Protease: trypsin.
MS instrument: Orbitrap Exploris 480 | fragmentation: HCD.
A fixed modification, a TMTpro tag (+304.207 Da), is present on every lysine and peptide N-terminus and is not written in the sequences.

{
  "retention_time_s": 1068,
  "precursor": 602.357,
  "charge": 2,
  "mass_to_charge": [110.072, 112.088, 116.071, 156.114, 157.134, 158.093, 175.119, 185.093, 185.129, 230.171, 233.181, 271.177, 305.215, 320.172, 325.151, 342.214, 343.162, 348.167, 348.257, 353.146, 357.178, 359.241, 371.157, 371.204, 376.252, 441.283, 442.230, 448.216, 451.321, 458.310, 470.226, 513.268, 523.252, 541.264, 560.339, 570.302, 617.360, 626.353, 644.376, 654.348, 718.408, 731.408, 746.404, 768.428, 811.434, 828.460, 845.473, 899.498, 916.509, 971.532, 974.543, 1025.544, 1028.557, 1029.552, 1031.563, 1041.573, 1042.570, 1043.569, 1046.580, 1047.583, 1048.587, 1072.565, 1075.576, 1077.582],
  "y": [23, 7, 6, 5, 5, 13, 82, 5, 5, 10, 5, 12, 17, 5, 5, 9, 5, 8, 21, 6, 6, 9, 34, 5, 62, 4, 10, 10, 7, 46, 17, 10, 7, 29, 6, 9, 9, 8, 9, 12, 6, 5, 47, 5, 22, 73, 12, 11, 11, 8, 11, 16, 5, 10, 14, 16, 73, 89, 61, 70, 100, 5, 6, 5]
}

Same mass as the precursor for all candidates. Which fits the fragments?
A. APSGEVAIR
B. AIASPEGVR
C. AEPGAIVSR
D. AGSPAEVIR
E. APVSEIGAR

APSGEVAIR, labeled A.

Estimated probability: 0.99
Annotated peaks:
112.088,imm(R-NH3)
158.093,y1-NH3
175.119,y1
271.177,y2-NH3
305.215,tag ion
342.214,y3-NH3
348.257,a1
357.178,int. GEVA
359.241,y3
371.157,int. PSGE
376.252,b1
441.283,y4-NH3
458.310,y4
470.226,int. PSGEV
541.264,int. PSGEVA
560.339,b3
617.360,b4
644.376,y6
718.408,a5
731.408,y7
746.404,b5
811.434,y8-NH3
828.460,y8
845.473,b6
916.509,b7